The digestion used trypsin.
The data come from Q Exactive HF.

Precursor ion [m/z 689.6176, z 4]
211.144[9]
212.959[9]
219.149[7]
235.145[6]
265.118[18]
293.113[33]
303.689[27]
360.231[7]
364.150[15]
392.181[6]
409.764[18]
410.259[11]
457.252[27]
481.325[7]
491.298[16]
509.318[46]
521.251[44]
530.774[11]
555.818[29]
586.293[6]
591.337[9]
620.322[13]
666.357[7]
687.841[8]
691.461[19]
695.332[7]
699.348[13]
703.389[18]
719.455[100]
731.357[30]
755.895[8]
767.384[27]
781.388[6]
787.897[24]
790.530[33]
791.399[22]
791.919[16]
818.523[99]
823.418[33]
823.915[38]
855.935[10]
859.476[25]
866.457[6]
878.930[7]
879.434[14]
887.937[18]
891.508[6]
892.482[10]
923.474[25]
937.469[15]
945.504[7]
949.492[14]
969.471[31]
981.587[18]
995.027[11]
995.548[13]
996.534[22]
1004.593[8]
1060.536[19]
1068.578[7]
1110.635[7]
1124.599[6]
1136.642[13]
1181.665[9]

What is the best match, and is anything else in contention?
RPVGVPLVYEALSWQHGVFVGAAM[+15.9949]R
Conf.: confident

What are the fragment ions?
211.144: internal PL; 265.118: internal YE-28; 293.113: internal YE; 303.689: b6^2; 360.231: b7^2; 364.150: internal YEA; 392.181: internal VYE; 409.764: b8^2; 457.252: y5-64; 481.325: a5; 491.298: b9^2; 509.318: b5; 521.251: y5; 530.774: y10^2; 555.818: b10^2; 586.293: y11-17^2; 591.337: b11^2; 620.322: y6; 687.841: y12^2; 691.461: a7; 703.389: y7-64; 719.455: b7; 731.357: y13^2; 755.895: y14-64^2; 767.384: y7; 787.897: y14^2; 790.530: a8; 818.523: b8; 823.418: y15^2; 823.915: y15^2+i; 855.935: y16-64^2; 859.476: y9-64; 866.457: y8; 878.930: y16-18^2; 879.434: y16-18^2+i; 887.937: y16^2; 923.474: y9; 937.469: y17-64^2; 945.504: b17^2; 969.471: y17^2; 981.587: b9; 996.534: y10-64; 1060.536: y10; 1068.578: b19^2; 1110.635: b10; 1124.599: y11-64; 1181.665: b11

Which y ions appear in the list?
y5, y6, y7, y8, y9, y10, y12, y13, y14, y15, y16 and y17.